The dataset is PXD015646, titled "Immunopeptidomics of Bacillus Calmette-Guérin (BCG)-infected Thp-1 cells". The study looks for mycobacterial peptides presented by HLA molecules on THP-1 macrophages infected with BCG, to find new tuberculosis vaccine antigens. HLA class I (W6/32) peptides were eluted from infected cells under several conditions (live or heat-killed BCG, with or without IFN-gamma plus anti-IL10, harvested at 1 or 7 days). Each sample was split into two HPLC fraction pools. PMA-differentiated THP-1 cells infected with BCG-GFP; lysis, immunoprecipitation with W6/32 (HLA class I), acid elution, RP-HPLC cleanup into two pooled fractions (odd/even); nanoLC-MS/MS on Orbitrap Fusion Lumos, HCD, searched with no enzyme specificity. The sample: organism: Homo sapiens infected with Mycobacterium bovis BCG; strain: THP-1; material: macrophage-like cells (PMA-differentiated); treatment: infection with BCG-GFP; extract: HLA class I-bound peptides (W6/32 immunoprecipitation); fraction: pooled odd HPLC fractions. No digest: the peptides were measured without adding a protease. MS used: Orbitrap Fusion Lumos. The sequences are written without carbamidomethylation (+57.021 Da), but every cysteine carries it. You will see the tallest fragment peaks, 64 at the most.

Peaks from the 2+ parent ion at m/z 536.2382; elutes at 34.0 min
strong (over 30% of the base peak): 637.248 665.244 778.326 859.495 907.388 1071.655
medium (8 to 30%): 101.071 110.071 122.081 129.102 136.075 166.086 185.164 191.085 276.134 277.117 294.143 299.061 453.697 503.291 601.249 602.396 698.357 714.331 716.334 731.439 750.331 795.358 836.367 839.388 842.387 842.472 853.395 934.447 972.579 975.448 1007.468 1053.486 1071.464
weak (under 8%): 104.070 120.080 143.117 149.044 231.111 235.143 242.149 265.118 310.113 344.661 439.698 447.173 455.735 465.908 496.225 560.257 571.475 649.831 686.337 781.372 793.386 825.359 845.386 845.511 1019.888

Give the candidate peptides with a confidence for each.
M(ox)AHDGHIQF
Probability: 0.99

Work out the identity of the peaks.
immonium Q	101.071
immonium H	110.071
immonium F	120.080
y1	166.086
a2	191.085
y2-H2O	276.134
y2-NH3	277.117
y2	294.143
int(HDG)	310.113
int(HDGH)	447.173
b8(2+)	453.697
b6-CH4SO	601.249
a6	637.248
b6	665.244
b7-CH4SO	714.331
y6	716.334
a7	750.331
b7	778.326
y7-NH3	836.367
b8-CH4SO	842.387
y7	853.395
precursor	1071.464

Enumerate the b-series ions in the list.
b6, b7 and b8.

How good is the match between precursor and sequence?
That is an error of +1.4 ppm, since the calculated m/z is 536.2375.